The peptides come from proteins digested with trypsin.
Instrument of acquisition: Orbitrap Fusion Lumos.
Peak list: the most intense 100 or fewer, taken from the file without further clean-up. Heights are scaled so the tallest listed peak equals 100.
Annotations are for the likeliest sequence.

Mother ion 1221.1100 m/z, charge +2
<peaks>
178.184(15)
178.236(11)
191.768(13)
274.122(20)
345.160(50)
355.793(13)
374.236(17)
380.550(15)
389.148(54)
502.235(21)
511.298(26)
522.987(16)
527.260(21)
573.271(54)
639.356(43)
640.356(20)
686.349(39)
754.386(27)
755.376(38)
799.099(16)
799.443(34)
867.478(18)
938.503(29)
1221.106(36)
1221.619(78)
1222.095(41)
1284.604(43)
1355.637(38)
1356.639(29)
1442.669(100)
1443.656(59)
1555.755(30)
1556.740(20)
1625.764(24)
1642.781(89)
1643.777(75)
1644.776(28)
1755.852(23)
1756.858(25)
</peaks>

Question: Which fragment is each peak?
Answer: 1442.669 is y13, 1642.781 is y15, 1643.777 is y15 isotope, 573.271 is b5, 389.148 is int(C[Carbamidomethyl]LD), 345.160 is b3, 1284.604 is y11, 639.356 is y5, 686.349 is b6, 1355.637 is y12, 1221.106 is parent++, 799.443 is b7, 1555.755 is y14, 938.503 is y8, 1356.639 is y12 isotope, 1644.776 is y15 2nd isotope, 754.386 is y6, 511.298 is y4, 1756.858 is y16 isotope, 1625.764 is y15-NH3, 1755.852 is y16, 502.235 is int(LC[Carbamidomethyl]LD), 640.356 is y5 isotope, 274.122 is int(LC[Carbamidomethyl]), 867.478 is y7, 374.236 is y3

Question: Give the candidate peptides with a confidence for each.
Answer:
1. ALC[Carbamidomethyl]LDLLSLSAAC[Carbamidomethyl]DALDQHNLK, probability 0.99

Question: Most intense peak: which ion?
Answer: The ion observed at m/z 1442.669 is y13. It represents the last 13 residues (SAACDALDQHNLK), charge 1+.